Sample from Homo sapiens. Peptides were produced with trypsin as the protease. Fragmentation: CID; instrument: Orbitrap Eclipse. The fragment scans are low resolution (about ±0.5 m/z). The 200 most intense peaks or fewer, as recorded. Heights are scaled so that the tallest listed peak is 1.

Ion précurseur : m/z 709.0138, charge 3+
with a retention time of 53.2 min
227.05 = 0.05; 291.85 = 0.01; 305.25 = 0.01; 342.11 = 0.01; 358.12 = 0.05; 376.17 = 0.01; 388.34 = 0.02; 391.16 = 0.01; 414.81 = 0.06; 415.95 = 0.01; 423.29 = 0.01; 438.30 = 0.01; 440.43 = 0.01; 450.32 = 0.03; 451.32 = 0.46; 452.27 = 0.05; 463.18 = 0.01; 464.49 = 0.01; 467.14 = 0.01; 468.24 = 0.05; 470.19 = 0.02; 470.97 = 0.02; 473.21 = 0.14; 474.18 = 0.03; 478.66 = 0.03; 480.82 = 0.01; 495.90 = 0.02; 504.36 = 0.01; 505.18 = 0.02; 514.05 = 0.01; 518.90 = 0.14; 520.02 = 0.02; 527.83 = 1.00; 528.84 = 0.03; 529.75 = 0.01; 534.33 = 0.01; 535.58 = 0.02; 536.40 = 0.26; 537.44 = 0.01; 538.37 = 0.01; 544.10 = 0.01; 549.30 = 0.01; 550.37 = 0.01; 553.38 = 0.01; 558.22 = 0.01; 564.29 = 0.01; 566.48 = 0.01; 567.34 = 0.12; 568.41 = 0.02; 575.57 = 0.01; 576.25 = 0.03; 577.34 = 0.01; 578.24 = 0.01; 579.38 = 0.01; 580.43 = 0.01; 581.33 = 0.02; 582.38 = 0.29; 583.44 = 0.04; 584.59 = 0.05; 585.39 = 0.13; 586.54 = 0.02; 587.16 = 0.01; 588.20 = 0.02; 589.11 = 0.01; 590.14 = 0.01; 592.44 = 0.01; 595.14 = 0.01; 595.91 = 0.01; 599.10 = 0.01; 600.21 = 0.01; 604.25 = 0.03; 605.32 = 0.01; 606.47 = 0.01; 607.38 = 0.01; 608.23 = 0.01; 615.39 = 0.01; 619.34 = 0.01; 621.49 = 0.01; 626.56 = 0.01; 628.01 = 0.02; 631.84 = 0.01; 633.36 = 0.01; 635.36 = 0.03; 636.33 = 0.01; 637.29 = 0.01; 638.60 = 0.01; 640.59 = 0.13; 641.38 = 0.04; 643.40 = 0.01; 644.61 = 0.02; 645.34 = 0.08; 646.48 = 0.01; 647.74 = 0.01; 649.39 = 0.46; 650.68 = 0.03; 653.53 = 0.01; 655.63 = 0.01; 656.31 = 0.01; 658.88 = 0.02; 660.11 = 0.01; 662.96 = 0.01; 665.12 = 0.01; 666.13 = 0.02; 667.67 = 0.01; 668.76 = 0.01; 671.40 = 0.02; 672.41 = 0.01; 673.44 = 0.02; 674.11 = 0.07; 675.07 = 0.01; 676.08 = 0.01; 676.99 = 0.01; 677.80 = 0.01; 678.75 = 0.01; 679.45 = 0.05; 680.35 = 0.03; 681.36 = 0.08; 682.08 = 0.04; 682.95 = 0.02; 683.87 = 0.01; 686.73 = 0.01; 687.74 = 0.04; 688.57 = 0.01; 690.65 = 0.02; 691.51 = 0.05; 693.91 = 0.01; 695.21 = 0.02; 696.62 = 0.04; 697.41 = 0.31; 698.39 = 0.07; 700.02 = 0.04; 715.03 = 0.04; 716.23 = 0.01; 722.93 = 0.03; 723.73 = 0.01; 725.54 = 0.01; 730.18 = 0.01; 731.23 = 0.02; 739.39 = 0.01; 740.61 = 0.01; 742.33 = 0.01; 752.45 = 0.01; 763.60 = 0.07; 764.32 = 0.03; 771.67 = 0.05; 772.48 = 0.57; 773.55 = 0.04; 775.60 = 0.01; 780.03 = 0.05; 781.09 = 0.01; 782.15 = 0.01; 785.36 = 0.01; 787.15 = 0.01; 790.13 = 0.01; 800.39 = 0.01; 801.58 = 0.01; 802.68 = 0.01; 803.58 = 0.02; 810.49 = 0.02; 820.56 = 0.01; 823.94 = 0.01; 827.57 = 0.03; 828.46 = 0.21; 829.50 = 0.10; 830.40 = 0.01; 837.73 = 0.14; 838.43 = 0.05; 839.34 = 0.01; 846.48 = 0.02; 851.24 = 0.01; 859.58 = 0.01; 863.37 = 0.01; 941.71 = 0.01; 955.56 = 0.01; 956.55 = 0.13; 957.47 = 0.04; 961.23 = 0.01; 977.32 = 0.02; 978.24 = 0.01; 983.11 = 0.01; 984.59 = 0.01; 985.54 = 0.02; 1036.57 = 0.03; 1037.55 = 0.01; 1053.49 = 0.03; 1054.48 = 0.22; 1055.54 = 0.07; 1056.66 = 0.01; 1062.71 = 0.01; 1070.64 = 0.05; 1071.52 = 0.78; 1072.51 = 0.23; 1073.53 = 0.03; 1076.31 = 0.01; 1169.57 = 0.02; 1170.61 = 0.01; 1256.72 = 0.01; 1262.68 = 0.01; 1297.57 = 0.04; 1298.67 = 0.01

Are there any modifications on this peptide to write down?
Yes, the following: a TMTpro tag on the N-terminus, oxidation on M4 and a TMTpro tag on K12.

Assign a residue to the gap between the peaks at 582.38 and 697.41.
It works out to 115.03, which fits aspartate (D) (residue mass 115.03).

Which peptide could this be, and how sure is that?
#1 [+304.2071]-YVNM[+15.9949]QDPEMDMK[+304.2071] (99%)

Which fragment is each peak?
451.32: y1
452.27: y1 M+1
468.24: b1
518.90: y6-18(2+)
527.83: y6(2+)
536.40: b6(2+)
567.34: b2
568.41: b2 M+1
582.38: y2
583.44: y2 M+1
585.39: y7(2+)
640.59: b8-18(2+) or y8-18(2+)
649.39: y8(2+) or b8(2+)
679.45: y3-18
681.36: b3
697.41: y3
698.39: y3 M+1
722.93: y9(2+)
772.48: b10(2+)
780.03: y10(2+)
828.46: y4 or b4
837.73: b11(2+)
956.55: b5
1036.57: y6-18
1037.55: y6-18 M+1
1053.49: b6-18
1054.48: y6
1055.54: y6 M+1
1071.52: b6
1072.51: b6 M+1
1169.57: y7
1170.61: y7 M+1

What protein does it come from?
NADH dehydrogenase [ubiquinone] iron-sulfur protein 8, mitochondrial (NDUFS8, O00217), residues 38 to 49.

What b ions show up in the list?
b1, b2, b3, b5, b6, b10 and b11.